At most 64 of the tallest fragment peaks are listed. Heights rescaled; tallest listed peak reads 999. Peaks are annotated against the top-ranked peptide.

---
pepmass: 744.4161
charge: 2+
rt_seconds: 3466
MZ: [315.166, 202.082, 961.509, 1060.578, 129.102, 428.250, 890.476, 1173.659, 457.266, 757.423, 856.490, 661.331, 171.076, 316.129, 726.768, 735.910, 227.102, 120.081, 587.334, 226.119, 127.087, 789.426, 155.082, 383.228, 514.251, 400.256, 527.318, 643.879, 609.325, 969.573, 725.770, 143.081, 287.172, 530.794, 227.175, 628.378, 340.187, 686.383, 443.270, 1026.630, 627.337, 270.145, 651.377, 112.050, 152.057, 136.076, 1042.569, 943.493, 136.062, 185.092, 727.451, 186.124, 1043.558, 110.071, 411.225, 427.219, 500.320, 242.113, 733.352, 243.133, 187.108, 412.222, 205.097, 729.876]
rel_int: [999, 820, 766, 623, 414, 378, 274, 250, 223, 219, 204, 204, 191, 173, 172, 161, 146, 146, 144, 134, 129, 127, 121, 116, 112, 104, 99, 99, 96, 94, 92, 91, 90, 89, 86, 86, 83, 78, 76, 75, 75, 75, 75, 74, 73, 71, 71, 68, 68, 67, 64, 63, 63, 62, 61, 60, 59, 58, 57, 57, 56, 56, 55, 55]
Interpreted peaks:
  205.10 y1+ +W
  661.33 y5+
  789.43 y6+ +K
  890.48 y7+ +T
  961.51 y8+ +A
  1060.58 y9+ +V
  530.79 y9++
  1173.66 y10+ +L
  587.33 y10++
  643.88 y11++ +L
  202.08 b2+ +SN
  315.17 b3+ +L
  428.25 b4+ +L
  527.32 b5+ +V
  1026.63 b10+
  316.13 y2-H2O+
  943.49 y8-H2O+
  1042.57 y9-H2O+
  1043.56 y9-NH3+
  411.23 b4-NH3+
  287.17 a3+
  400.26 a4+
  227.18 int(LL)
Top candidate: SNLLVATKKAQEW, 0.99
Mods: none
Calculated monoisotopic mass: 1486.8144 Da
Error: +2.2 ppm
Share of listed intensity explained: 56%
Backbone bonds with an ion: 9 of 12
From protein: Tyrosine-protein kinase JAK1 (JAK1, P23458)
Species: Homo sapiens
Residues the ladder does not order: S1-N2, K9-A10, Q11-E12

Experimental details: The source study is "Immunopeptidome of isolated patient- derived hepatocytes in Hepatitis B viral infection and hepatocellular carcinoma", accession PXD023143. Organism(s): Homo sapiens. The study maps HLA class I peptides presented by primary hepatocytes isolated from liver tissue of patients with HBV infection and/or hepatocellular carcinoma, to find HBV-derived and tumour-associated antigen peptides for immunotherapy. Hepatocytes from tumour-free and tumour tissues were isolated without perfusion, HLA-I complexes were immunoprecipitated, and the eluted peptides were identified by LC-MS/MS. Digestion protocol: none (no protease). MS2 spectra: HCD, acquired on Orbitrap Fusion Lumos.